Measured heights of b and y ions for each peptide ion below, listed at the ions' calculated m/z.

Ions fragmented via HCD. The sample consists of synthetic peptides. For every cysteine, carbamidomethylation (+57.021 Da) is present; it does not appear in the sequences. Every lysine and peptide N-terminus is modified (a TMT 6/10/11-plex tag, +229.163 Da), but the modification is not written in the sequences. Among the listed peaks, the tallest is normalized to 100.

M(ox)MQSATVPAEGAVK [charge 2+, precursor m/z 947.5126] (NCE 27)
900.535,"100" y7
376.276,"38" y1
994.490,"38" b7
603.403,"15" y4
895.422,"15" b6
475.344,"8" y2
999.604,"8" y8
1100.651,"8" y9

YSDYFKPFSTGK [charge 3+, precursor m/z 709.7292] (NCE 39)
865.498,"100" y6
595.292,"89" b3
631.845,"63" b6^2
621.377,"36" y4
393.234,"32" b1
433.297,"28" y2
766.948,"27" y9^2
534.345,"25" y3
758.356,"20" b4
611.882,"18" y7^2
376.276,"17" y1
905.424,"16" b5
768.445,"13" y5
480.266,"12" b2
867.977,"12" y11^2
753.905,"8" b8^2
685.416,"7" y8^2
1262.682,"5" b6
680.371,"4" b7^2
797.421,"4" b9^2
824.461,"3" y10^2
1222.756,"3" y7
847.945,"2" b10^2
876.456,"2" b11^2

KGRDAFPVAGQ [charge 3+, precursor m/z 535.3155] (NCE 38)
665.406,"100" b8^2
615.872,"94" b7^2
567.345,"89" b6^2
147.076,"78" y1
204.098,"65" y2
700.924,"40" b9^2
458.292,"37" b4^2
729.435,"32" b10^2
493.811,"19" b5^2
275.135,"12" y3
400.779,"6" b3^2
471.256,"6" y5
1133.683,"4" b6

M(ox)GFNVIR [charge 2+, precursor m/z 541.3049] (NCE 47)
175.119,"100" y1
705.404,"31" y6
288.203,"8" y2
695.338,"7" b4
434.227,"6" b2
387.271,"5" y3
501.314,"4" y4
648.383,"4" y5
581.295,"3" b3
377.206,"2" b1

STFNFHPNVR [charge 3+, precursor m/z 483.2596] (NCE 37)
485.283,"100" y4
679.361,"69" b4
175.119,"42" y1
565.318,"26" b3
418.250,"22" b2
826.430,"20" b5
622.342,"15" y5
317.202,"6" b1
388.230,"6" y3
274.187,"5" y2
883.453,"4" y7
311.675,"3" y5^2
769.410,"3" y6

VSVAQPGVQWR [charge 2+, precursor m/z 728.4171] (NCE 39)
714.435,"100" b5
329.239,"87" b1
416.271,"77" b2
586.376,"76" b4
175.119,"69" y1
742.399,"63" y6
515.339,"60" b3
1127.596,"55" y10
941.495,"32" y8
868.509,"21" b7
361.198,"18" y2
1040.564,"15" y9
870.458,"12" y7
967.577,"12" b8
489.257,"11" y3
1095.636,"8" b9
645.347,"7" y5
588.325,"4" y4
471.251,"2" y8^2
371.703,"1" y6^2
811.488,"1" b6

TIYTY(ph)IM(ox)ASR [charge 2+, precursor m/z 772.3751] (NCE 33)
444.302,"100" b2
331.218,"97" b1
175.119,"77" y1
607.365,"36" b3
1100.448,"35" y8
262.151,"33" y2
333.188,"30" y3
951.443,"30" b5
708.413,"29" b4
1064.527,"29" b6
1213.532,"21" y9
937.385,"12" y7
1211.562,"12" b7
480.223,"10" y4
1369.631,"8" b9
593.308,"7" y5